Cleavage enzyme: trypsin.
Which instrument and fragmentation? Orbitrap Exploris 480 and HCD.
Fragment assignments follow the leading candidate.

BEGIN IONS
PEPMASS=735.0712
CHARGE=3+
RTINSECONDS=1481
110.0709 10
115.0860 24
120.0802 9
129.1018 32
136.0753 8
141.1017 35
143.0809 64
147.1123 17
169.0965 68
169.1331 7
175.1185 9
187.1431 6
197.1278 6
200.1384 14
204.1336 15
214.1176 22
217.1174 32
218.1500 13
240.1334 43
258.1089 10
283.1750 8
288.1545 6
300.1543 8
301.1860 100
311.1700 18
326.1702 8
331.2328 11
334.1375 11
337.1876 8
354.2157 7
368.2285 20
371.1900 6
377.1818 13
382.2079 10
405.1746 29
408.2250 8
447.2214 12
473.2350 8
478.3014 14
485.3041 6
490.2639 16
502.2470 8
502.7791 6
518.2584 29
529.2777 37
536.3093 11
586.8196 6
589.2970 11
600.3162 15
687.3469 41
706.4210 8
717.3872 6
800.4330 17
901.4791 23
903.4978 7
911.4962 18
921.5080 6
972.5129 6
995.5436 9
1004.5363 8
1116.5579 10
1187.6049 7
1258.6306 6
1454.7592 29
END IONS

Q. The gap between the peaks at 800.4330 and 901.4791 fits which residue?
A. The step is 101.0461; threonine (T) has residue mass 101.0477 and matches it.

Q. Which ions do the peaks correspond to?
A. y1 +K = 147.1123, y2 +G = 204.1336, y3 +P = 301.1860, y5 +PM = 529.2777, y6 +A = 600.3162, y7 +S = 687.3469, y8 +I = 800.4330, y9 +T = 901.4791, y10 +A = 972.5129, y12 +GS = 1116.5579, y13 +A = 1187.6049, y14 +A = 1258.6306, y16 +PV = 1454.7592, y20++ = 911.4962, y22++ +PA = 995.5436, b2 +AA = 143.0809, b3 +A = 214.1176, b4 +P = 311.1700, b5 +A = 382.2079, y1-H2O = 129.1018, y3-H2O = 283.1750, a2 = 115.0860, int. AP-CO = 141.1017, int. AP = 169.0965, int. PV-CO = 169.1331, int. PV = 197.1278, int. AK = 200.1384, int. AAP = 240.1334, int. APAP = 337.1876, int. PAAK = 368.2285, int. PAPAA = 408.2250

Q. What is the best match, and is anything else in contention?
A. AAAPAPAAKPVAAGSATISAPMPGK
Est. probability: 99%
Not ruled out: none

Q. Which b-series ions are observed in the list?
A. b2, b3, b4 and b5.

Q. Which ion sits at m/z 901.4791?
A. The signal at m/z 901.4791 corresponds to y9, namely the last 9 residues (TISAPMPGK), charge 1+.

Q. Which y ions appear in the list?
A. y1, y2, y3, y5, y6, y7, y8, y9, y10, y12, y13, y14, y16, y20 and y22.